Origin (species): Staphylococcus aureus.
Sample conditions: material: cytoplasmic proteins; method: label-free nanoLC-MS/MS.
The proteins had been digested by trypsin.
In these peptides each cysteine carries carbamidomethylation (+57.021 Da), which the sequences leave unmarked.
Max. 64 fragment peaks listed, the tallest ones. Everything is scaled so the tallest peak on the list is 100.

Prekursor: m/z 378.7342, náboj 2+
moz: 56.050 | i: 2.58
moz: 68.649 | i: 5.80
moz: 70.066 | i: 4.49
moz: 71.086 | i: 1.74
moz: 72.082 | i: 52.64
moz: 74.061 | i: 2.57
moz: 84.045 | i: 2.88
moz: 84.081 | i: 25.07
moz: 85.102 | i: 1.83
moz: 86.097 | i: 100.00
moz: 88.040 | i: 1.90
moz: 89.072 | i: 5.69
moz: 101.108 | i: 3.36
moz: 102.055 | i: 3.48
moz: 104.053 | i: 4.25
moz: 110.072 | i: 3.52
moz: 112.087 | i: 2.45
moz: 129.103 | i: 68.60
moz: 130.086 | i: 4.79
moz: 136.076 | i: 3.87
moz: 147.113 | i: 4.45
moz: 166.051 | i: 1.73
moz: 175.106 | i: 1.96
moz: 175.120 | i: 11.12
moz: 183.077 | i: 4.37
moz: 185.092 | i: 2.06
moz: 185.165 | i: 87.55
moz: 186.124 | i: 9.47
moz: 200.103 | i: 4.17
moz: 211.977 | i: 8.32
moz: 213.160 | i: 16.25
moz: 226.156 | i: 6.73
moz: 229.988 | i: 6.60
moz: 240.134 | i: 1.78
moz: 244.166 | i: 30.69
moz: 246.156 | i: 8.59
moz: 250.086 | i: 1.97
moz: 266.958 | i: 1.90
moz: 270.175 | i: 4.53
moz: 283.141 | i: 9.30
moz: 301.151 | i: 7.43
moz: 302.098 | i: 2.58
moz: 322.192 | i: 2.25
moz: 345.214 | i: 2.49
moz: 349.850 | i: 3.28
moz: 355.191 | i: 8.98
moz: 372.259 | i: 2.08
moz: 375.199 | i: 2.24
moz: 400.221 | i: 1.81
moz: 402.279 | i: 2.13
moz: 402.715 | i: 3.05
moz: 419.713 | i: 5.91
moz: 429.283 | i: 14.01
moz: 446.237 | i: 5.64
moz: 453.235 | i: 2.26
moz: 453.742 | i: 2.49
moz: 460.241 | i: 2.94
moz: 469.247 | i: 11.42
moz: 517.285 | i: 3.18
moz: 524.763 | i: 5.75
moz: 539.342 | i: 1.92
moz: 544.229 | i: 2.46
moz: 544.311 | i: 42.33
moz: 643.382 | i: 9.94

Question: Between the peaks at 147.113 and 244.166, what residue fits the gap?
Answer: Here the gap is 97.053, a match for proline (P) with its residue mass of 97.053.

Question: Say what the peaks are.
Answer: 147.113 [y1 +K]; 244.166 [y2 +P]; 200.103 [b2 +AQ]; 301.151 [b3 +T]; 400.221 [b4 +V]; 129.103 [y1-H2O]; 130.086 [y1-NH3]; 226.156 [y2-H2O]; 183.077 [b2-NH3]; 283.141 [b3-H2O]; 70.066 [imm(P)]; 72.082 [imm(V)]; 74.061 [imm(T)]; 84.045 [imm(Q-NH3)]; 84.081 [imm(K-NH3)]; 86.097 [imm(L/I)]; 101.108 [imm(K)]

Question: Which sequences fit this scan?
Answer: AQTVIPK
Confidence: 95%
Runners-up: -

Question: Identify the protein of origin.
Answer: UvrABC system protein B (uvrB, P67424), residues 613 to 619.